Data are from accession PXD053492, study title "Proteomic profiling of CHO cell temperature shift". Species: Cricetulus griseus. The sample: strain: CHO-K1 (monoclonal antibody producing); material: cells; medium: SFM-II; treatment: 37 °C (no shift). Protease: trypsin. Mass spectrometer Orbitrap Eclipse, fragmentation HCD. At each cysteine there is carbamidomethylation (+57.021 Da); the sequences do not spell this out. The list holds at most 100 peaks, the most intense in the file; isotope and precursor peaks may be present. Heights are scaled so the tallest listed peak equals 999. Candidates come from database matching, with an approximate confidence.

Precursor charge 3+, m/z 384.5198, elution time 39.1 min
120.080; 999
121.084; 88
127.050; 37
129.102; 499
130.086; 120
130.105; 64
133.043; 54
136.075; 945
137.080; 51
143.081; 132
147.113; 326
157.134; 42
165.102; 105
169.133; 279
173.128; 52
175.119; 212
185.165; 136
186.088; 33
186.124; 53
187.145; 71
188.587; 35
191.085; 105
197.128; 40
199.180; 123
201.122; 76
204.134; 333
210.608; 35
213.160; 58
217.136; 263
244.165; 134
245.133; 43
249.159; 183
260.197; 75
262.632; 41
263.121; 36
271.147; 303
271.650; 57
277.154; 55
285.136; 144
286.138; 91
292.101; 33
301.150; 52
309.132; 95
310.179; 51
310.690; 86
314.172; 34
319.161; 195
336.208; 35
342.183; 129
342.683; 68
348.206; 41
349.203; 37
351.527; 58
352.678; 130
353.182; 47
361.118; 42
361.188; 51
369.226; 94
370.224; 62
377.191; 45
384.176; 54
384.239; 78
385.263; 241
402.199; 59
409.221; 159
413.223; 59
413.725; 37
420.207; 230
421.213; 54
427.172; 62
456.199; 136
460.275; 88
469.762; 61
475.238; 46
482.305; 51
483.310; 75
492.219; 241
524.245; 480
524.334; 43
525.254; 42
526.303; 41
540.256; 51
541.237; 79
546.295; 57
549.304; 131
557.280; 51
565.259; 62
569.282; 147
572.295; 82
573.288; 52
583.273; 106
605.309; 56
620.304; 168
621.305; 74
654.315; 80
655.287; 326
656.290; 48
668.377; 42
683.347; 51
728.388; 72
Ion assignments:
y1	147.113
y2	204.134
y3	319.161
y4	420.207
y4(2+)	210.608
y5	583.273
b3	309.132
b4	456.199
b5	569.282
y1-H2O	129.102
y1-NH3	130.086
y2-H2O	186.124
y3-H2O	301.150
y4-H2O	402.199
y5-H2O	565.259
b3-NH3	292.101
imm. F	120.080
imm. Y	136.075
imm. F 13C	121.084
y1-H2O 13C	130.105
imm. Y 13C	137.080
y4 13C	421.213
Best hit: GNHFLYTN[Deamidated]GK
Confidence in the match: near certain
Could also be: none
Chemical formula: C52H74N14O16
Error: -2.7 ppm
Precursor neutral mass: 1150.538 Da
Order not fixed by the main ion series: G1-H3